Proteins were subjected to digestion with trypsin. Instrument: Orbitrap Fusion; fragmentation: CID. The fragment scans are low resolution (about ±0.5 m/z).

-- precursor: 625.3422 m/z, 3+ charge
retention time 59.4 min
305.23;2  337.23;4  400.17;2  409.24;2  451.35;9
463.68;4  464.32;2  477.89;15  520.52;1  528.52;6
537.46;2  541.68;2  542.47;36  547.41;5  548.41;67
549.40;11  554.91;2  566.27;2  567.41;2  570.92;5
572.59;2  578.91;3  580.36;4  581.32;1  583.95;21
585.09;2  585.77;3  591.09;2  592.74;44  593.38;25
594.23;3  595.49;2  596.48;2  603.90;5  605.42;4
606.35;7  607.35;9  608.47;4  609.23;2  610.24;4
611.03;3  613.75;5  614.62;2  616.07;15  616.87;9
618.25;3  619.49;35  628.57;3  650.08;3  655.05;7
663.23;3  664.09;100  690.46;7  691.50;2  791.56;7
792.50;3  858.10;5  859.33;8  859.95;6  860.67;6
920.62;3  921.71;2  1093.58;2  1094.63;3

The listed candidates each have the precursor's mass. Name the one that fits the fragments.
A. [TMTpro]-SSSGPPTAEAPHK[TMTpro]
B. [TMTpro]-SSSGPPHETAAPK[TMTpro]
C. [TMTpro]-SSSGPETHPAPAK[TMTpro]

Option B. Matches among the b and y ions: 3 for A, 13 for B and 7 for C.

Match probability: 0.99
Peak labels:
ion	m/z
b11++	664.09
y2+	548.41
b9++	592.74
b8++	542.47
y3+	619.49
b9-H2O++	583.95
b7++	477.89
y2+ isotope	549.40
y1+	451.35
y5+	791.56
y4+	690.46
b4-H2O+	605.42
b10++	628.57
y6+	920.62
y5+ isotope	792.50
y4+ isotope	691.50
y6+ isotope	921.71